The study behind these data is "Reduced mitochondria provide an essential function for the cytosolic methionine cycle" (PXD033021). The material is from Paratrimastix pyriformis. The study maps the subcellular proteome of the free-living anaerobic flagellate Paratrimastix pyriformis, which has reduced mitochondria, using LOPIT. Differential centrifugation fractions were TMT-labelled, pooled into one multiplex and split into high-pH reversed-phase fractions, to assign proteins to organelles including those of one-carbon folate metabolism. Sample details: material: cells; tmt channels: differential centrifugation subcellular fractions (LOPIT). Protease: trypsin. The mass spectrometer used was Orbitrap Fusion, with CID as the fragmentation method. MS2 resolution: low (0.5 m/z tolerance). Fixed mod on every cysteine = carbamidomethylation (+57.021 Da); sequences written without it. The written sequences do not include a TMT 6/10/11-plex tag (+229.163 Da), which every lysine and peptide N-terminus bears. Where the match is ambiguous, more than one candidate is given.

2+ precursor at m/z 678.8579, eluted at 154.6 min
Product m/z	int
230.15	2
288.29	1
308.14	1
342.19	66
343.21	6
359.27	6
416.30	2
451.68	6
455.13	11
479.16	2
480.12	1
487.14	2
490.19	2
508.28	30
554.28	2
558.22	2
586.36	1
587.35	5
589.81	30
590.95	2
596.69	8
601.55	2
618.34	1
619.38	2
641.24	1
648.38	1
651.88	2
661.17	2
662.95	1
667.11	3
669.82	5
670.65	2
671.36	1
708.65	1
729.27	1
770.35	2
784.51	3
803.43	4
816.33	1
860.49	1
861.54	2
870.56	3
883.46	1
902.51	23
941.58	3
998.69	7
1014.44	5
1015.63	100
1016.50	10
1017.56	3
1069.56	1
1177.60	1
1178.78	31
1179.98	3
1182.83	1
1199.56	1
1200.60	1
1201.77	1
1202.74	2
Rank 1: LPFSEVIYC (confident)
Modified residues: only the fixed ones; Monoisotopic mass: 1355.6998 Da; Mass error: +1.1 ppm; Intensity explained: 64%; Protein: Alanine transaminase (PAPYR_3344, A0ABQ8UMD4); Protein positions: 44-52; Species: Paratrimastix pyriformis; Neutral mass: 1355.701 Da; Order not shown by the fragments: P2-F3, S4-E5
Annotation: 342.19 y2; 455.13 y3; 554.28 y4; 770.35 y6; 1014.44 y8; 343.21 b1; 587.35 b3; 803.43 b5; 902.51 b6; 1015.63 b7; 1178.78 b8; 669.82 precursor-H2O++; 1016.50 b7 iso1